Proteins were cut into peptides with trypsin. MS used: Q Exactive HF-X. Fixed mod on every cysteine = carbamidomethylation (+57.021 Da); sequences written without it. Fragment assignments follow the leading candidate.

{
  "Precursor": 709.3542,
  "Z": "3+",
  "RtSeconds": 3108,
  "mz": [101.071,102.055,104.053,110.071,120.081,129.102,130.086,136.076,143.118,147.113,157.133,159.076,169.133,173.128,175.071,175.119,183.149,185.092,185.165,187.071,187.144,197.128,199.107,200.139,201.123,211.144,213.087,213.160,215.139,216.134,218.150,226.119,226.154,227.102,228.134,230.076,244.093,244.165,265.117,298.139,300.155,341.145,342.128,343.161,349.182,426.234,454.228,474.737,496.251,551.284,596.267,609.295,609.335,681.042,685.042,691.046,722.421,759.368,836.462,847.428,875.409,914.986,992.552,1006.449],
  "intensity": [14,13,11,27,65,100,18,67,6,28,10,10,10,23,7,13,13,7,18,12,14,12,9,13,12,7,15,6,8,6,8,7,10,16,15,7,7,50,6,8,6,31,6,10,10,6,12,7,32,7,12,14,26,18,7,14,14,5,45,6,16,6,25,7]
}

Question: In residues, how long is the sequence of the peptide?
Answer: Length: 19 residues.

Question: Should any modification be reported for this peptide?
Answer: The answer is no.

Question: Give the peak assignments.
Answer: 101.071 immonium Q | 104.053 immonium M | 120.081 immonium F | 175.071 a2 | 175.119 y1 | 298.139 b3-H2O | 349.182 y3 | 496.251 y4 | 596.267 b11 2+ | 609.335 y5 | 722.421 y6 | 759.368 b14 2+ | 836.462 y7 | 875.409 b8 | 992.552 y9 | 1006.449 b9

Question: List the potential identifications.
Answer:
1. DSLSKQTDMQGVNLLFSSR (confidence 99%)

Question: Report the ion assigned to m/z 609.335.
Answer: m/z 609.335 is labelled y5, which refers to the last 5 residues (LFSSR), charge 1+.

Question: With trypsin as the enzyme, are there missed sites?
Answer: 1 missed: after K5.

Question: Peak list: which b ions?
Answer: b8, b9, b11 and b14.